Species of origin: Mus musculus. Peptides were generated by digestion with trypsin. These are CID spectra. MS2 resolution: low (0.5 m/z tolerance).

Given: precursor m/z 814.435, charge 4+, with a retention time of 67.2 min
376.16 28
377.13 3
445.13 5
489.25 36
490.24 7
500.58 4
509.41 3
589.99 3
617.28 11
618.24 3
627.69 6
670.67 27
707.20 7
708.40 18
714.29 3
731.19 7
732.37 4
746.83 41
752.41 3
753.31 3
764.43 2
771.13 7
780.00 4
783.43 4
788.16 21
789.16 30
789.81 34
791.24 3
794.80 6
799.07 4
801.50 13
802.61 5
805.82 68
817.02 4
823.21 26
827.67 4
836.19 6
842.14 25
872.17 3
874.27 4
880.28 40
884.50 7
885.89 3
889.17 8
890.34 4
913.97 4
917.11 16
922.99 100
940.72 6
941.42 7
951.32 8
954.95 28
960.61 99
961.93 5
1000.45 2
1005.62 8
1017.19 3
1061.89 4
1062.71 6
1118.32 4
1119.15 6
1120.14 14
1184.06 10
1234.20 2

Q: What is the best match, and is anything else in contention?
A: (tmt)-VFANEVNDHRDQIIELDQTGNQLK(tmt)
Confidence in the match: 0.99
Could also be: n/a

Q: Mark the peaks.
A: y(1) 376.16; y(2) 489.25; y(3) 617.28; y(4) 731.19; y(5) 788.16; b(8) 1118.32; b(12)²⁺ 827.67; b(14)²⁺ 940.72; b(15)²⁺ 1005.62; b(15)³⁺ 670.67; b(16)²⁺ 1061.89; b(16)³⁺ 708.40; b(17)³⁺ 746.83; b(19)³⁺ 823.21; b(20)³⁺ 842.14; b(21)³⁺ 880.28; b(23)³⁺ 960.61; y(18)³⁺ or b(18)³⁺ 789.16; b(6) or y(6) 889.17; y(14)²⁺ or b(22)³⁺ 922.99; y(18)²⁺ or b(18)²⁺ 1184.06; y(1) M+1 377.13; y(2) M+1 490.24; y(3) M+1 618.24; y(4) M+1 732.37

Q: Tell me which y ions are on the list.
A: y1, y2, y3, y4 and y5.